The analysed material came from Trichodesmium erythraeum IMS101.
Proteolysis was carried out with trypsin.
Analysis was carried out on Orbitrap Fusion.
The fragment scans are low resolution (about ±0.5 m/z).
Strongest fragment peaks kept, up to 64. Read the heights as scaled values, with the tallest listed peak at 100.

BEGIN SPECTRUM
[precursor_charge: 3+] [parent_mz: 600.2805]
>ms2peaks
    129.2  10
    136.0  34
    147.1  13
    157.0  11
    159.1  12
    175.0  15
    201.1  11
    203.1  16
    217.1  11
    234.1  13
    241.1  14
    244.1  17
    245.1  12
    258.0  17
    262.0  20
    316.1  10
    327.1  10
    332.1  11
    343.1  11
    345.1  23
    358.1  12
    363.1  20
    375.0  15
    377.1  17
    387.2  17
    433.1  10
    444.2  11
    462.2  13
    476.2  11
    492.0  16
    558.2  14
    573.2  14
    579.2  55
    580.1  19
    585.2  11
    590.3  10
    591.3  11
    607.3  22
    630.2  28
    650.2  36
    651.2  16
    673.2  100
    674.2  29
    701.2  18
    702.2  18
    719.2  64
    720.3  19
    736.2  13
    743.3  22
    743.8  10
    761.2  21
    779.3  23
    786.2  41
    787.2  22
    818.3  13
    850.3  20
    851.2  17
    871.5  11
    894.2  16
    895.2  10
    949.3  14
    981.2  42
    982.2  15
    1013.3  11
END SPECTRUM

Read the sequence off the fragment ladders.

Given a precursor m/z of 600.2805 and a charge of 3+, the neutral mass equals 1797.820 Da.

y series, C-terminal end first, starting from the mass of water plus a proton (19.018):
y1 147.1: +128.1 = K/Q
y2 234.1: +87.0 = S
y3 363.1: +129.0 = E
y4 476.2: +113.1 = L/I
y5 607.3: +131.1 = M
y6 736.2: +128.9 = E
y7 850.3: +114.1 = N
y8 1013.3: +163.0 = Y
Taking the last y ion from MH+ leaves 785.5 = unidentified residues

b fragments, read from the N-terminus, starting with one proton (1.007):
b2 258.0: +257.0 = a gap that may be A + W, or C(+57.02) + P, or E + K/Q, or R + T (this step gives no order)
b3 387.2: +129.2 = E
b4 444.2: +57.0 = G
b5 558.2: +114.0 = N
b6 673.2: +115.0 = D
b7 786.2: +113.0 = L/I
b8 949.3: +163.1 = Y

Putting the steps together: <gap 257.0>EGNDLYNEMLES(K/Q). This is not a full sequence. I and L are not distinguished.

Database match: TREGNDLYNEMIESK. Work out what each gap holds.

The gap of 257.0 is TR, calculated 257.149.
The peptide's calculated mass is 1797.820 Da.

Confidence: high
Fragment annotation:
imm Y	136.0
y1+	147.1
y2-NH3+	217.1
y2+	234.1
b2-NH3+	241.1
b2+	258.0
y3-H2O+	345.1
y3+	363.1
b3+	387.2
b4+	444.2
y4+	476.2
b5+	558.2
y5+	607.3
b6+	673.2
b6+ isotope	674.2
b12++ or y6-NH3+	719.2
y6+	736.2
b7+	786.2
b7+ isotope	787.2
y7+	850.3
b8+	949.3
y8+	1013.3